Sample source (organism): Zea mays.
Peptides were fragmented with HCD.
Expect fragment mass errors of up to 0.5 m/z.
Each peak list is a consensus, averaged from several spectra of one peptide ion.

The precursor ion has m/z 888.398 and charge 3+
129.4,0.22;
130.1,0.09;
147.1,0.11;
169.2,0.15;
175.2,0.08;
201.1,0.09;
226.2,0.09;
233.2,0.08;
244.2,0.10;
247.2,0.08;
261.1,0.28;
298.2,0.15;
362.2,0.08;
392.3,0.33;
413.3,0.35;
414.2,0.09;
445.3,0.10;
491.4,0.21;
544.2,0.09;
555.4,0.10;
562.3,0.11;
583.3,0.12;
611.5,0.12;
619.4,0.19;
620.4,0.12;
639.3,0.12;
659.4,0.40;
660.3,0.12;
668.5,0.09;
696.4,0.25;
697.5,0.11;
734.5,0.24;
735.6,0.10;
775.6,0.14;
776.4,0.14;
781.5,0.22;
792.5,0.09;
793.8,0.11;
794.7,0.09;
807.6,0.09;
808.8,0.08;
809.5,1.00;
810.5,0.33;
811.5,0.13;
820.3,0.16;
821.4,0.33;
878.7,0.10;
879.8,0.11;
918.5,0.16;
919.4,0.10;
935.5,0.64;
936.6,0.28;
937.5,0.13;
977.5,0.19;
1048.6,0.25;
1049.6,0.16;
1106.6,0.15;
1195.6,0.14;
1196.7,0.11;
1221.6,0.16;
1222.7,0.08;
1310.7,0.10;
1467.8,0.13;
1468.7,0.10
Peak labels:
y1	147.1
y2	261.1
y3	392.3
y4	491.4
y5	562.3
y6	619.4
y7	734.5
y8	821.4
y10	1049.6
y11	1196.7
y16^2	879.8
b5	639.3
b6	696.4
b7	809.5
b9	977.5
b10	1106.6
b11	1221.6
b13	1467.8
y2-NH3	244.2
y9-H2O	918.5
a7	781.5
b11^2 or a5	611.5
b6+i	697.5
y7+i	735.6
b7+i	810.5
b11+i	1222.7
b13+i	1468.7
First choice: LLHDC[Carbamidomethyl]GLPAEDMDFIN[Deamidated]SDGAVMNK (99%)
Modifications: carbamidomethylation on C5 and deamidation on N16 | Molecular formula: C112H175N29O40S3 | Explained intensity: 50% | Cleavages seen: 17 of 23 | Order taken from the database: L1-C5, M12-D13, I15-N16